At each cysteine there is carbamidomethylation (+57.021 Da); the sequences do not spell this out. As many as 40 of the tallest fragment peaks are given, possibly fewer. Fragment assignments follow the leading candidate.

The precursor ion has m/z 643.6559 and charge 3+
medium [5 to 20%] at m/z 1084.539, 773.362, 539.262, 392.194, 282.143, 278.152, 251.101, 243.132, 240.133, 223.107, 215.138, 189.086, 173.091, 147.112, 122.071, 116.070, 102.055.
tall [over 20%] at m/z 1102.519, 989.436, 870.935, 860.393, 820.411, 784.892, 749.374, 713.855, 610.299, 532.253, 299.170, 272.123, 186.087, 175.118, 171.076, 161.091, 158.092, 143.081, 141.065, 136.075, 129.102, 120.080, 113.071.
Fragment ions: 175.118 is y1, 532.253 is y4, 1084.539 is y10, 713.855 is y13^2, 749.374 is y14^2, 784.892 is y15^2, 820.411 is y16^2, 870.935 is y17^2, 189.086 is b2, 158.092 is y1-NH3, 171.076 is b2-H2O, 272.123 is b3-H2O, 161.091 is a2, 143.081 is internal AA, 173.091 is internal TA, 102.055 is immonium E
Suggested sequence: TSTAAAGERPAEAALPMER, 90%
Mods: none
Elemental formula: C79H133N25O29S
Error: +1.9 ppm
Backbone bonds with an ion: 8 of 18
Order taken from the database: T1-S2, G7-R9, P10-L15, P16-E18
Probably mixed in: NALESYAFNMK, charge 2, m/z 644.30; its peaks: 147.112 is y1, 186.087 is b2, 278.152 is y2, 299.170 is b3, 392.194 is y3, 539.262 is y4, 610.299 is y5, 773.362 is y6, 860.393 is y7, 989.436 is y8, 1102.519 is y9

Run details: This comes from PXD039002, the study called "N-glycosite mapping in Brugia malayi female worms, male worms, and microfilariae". The analysed material came from Brugia malayi. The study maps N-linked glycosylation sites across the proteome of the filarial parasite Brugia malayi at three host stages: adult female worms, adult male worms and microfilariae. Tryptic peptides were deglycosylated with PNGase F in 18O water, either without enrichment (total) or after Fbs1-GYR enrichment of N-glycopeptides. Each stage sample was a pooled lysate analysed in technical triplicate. Experimental condition: material: whole worms; time: adult male; treatment: PNGase F deglycosylation in 18O water; extract: total tryptic peptides (no enrichment). The protease used was trypsin. These spectra were measured on Q Exactive.